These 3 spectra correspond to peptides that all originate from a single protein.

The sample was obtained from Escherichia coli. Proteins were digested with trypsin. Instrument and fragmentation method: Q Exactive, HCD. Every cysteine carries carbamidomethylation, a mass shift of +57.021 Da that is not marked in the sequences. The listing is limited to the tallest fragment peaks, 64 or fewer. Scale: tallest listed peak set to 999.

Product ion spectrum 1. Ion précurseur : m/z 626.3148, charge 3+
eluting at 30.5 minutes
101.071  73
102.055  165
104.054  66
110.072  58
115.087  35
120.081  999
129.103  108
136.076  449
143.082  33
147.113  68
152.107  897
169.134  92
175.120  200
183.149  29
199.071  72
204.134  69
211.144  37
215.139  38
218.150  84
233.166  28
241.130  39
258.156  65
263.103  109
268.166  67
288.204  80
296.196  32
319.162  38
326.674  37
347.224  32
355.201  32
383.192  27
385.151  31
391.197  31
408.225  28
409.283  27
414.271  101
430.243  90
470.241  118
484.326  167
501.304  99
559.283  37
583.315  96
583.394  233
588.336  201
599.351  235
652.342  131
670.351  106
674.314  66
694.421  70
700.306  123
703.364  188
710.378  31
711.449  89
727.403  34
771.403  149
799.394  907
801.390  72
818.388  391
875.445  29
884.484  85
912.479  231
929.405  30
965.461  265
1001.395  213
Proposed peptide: TRPDLSEIFDDSSK(cr)AK
How sure: very strong
Annotation:
101.071  73 "unassigned"
102.055  165 "E immonium"
104.054  66 "unassigned"
110.072  58 "unassigned"
115.087  35 "unassigned"
120.081  999 "F immonium"
129.103  108 "y1-H2O"
136.076  449 "unassigned"
143.082  33 "unassigned"
147.113  68 "y1"
152.107  897 "unassigned"
169.134  92 "unassigned"
175.120  200 "unassigned"
183.149  29 "unassigned"
199.071  72 "unassigned"
204.134  69 "unassigned"
211.144  37 "unassigned"
215.139  38 "unassigned"
218.150  84 "y2"
233.166  28 "unassigned"
241.130  39 "b2-NH3"
258.156  65 "b2"
263.103  109 "int(FD)"
268.166  67 "int(K(cr)A)"
288.204  80 "unassigned"
296.196  32 "unassigned"
319.162  38 "unassigned"
326.674  37 "b6-H2O^2"
347.224  32 "unassigned"
355.201  32 "int(SK(cr)A)"
383.192  27 "unassigned"
385.151  31 "unassigned"
391.197  31 "b7-H2O^2"
408.225  28 "unassigned"
409.283  27 "unassigned"
414.271  101 "y3"
430.243  90 "unassigned"
470.241  118 "b4"
484.326  167 "unassigned"
501.304  99 "y4"
559.283  37 "unassigned"
583.315  96 "b5"
583.394  233 "unassigned"
588.336  201 "y5"
599.351  235 "unassigned"
652.342  131 "b6-H2O"
670.351  106 "b6"
674.314  66 "unassigned"
694.421  70 "unassigned"
700.306  123 "unassigned"
703.364  188 "y6"
710.378  31 "unassigned"
711.449  89 "unassigned"
727.403  34 "unassigned"
771.403  149 "a7"
799.394  907 "b7"
801.390  72 "y14-H2O^2"
818.388  391 "y7"
875.445  29 "unassigned"
884.484  85 "a8"
912.479  231 "b8"
929.405  30 "unassigned"
965.461  265 "y8"
1001.395  213 "unassigned"

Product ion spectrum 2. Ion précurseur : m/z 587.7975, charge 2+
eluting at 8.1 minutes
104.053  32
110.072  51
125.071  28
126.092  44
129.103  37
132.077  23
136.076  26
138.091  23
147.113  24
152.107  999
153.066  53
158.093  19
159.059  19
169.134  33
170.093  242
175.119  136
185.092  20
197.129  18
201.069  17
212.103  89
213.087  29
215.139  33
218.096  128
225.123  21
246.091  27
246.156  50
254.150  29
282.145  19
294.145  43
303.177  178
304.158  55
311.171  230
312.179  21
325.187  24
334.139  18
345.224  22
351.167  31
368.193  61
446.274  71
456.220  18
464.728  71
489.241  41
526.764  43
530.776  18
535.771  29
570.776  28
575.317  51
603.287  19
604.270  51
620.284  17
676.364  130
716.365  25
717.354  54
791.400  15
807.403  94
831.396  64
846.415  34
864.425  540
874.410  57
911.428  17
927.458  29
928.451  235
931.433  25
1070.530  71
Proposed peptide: NK(cr)GMTETVAR
How sure: very strong
Annotation:
104.053  32 "M immonium"
110.072  51 "unassigned"
125.071  28 "unassigned"
126.092  44 "unassigned"
129.103  37 "unassigned"
132.077  23 "unassigned"
136.076  26 "unassigned"
138.091  23 "unassigned"
147.113  24 "unassigned"
152.107  999 "unassigned"
153.066  53 "unassigned"
158.093  19 "y1-NH3"
159.059  19 "unassigned"
169.134  33 "unassigned"
170.093  242 "unassigned"
175.119  136 "y1"
185.092  20 "unassigned"
197.129  18 "unassigned"
201.069  17 "unassigned"
212.103  89 "unassigned"
213.087  29 "unassigned"
215.139  33 "unassigned"
218.096  128 "unassigned"
225.123  21 "unassigned"
246.091  27 "unassigned"
246.156  50 "y2"
254.150  29 "unassigned"
282.145  19 "unassigned"
294.145  43 "b2-NH3"
303.177  178 "unassigned"
304.158  55 "unassigned"
311.171  230 "b2"
312.179  21 "unassigned"
325.187  24 "unassigned"
334.139  18 "unassigned"
345.224  22 "y3"
351.167  31 "b3-NH3"
368.193  61 "b3"
446.274  71 "y4"
456.220  18 "b8-H2O^2"
464.728  71 "unassigned"
489.241  41 "unassigned"
526.764  43 "unassigned"
530.776  18 "y9^2"
535.771  29 "unassigned"
570.776  28 "unassigned"
575.317  51 "y5"
603.287  19 "unassigned"
604.270  51 "unassigned"
620.284  17 "unassigned"
676.364  130 "y6"
716.365  25 "unassigned"
717.354  54 "unassigned"
791.400  15 "unassigned"
807.403  94 "y7"
831.396  64 "unassigned"
846.415  34 "y8-H2O"
864.425  540 "y8"
874.410  57 "unassigned"
911.428  17 "b8-H2O"
927.458  29 "unassigned"
928.451  235 "unassigned"
931.433  25 "unassigned"
1070.530  71 "unassigned"

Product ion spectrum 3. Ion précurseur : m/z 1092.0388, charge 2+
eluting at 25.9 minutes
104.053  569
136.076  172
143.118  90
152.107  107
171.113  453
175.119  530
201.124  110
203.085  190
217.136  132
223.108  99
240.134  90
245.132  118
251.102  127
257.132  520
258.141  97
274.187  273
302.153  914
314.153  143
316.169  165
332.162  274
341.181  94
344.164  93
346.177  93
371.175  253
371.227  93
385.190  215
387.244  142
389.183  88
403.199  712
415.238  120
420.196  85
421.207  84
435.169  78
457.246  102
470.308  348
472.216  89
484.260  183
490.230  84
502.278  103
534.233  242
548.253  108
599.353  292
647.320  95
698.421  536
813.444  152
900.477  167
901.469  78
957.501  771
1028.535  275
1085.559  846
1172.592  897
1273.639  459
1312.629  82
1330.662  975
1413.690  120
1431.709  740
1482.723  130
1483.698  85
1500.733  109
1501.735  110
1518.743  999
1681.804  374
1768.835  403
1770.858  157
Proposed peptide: VAMLSYSTGTSGAGSDVEK(cr)VR
How sure: very strong
Annotation:
104.053  569 "M immonium"
136.076  172 "Y immonium"
143.118  90 "a2"
152.107  107 "unassigned"
171.113  453 "b2"
175.119  530 "y1"
201.124  110 "int(LS)"
203.085  190 "int(AM)"
217.136  132 "int(ML-CO)"
223.108  99 "int(SY-CO)"
240.134  90 "unassigned"
245.132  118 "int(ML)"
251.102  127 "int(SY)"
257.132  520 "unassigned"
258.141  97 "unassigned"
274.187  273 "y2"
302.153  914 "b3"
314.153  143 "int(MLS-H2O)"
316.169  165 "int(AML)"
332.162  274 "int(MLS)"
341.181  94 "unassigned"
344.164  93 "unassigned"
346.177  93 "unassigned"
371.175  253 "unassigned"
371.227  93 "unassigned"
385.190  215 "unassigned"
387.244  142 "a4"
389.183  88 "unassigned"
403.199  712 "int(AMLS)"
415.238  120 "b4"
420.196  85 "unassigned"
421.207  84 "unassigned"
435.169  78 "unassigned"
457.246  102 "unassigned"
470.308  348 "y3"
472.216  89 "unassigned"
484.260  183 "b5-H2O"
490.230  84 "unassigned"
502.278  103 "unassigned"
534.233  242 "unassigned"
548.253  108 "unassigned"
599.353  292 "y4"
647.320  95 "b6-H2O"
698.421  536 "y5"
813.444  152 "y6"
900.477  167 "y7"
901.469  78 "unassigned"
957.501  771 "y8"
1028.535  275 "y9"
1085.559  846 "y10"
1172.592  897 "y11"
1273.639  459 "y12"
1312.629  82 "unassigned"
1330.662  975 "y13"
1413.690  120 "y14-H2O"
1431.709  740 "y14"
1482.723  130 "unassigned"
1483.698  85 "unassigned"
1500.733  109 "y15-H2O"
1501.735  110 "y15-H2O 13C"
1518.743  999 "y15"
1681.804  374 "y16"
1768.835  403 "y17"
1770.858  157 "unassigned"

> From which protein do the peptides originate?
Phosphate acetyltransferase (pta, P0A9M8).

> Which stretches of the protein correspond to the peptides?
TRPDLSEIFDDSSKAK (185-200), NKGMTETVAR (478-487), VAMLSYSTGTSGAGSDVEKVR (586-606).

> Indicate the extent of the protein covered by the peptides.
7% of the sequence (47 out of 714 residues).